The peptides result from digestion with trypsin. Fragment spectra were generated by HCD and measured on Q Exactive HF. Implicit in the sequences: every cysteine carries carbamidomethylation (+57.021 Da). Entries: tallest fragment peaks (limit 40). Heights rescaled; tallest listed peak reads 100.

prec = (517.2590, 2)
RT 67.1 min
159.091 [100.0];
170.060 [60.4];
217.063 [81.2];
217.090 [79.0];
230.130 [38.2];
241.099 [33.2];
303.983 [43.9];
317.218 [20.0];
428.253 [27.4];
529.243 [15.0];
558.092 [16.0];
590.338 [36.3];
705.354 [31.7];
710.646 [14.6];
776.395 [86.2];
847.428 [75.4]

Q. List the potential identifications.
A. WAADSWGLK (0.99)

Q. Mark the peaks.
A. 317.218 is y3, 590.338 is y5, 705.354 is y6, 776.395 is y7, 847.428 is y8, 230.130 is a2, 159.091 is Imm-W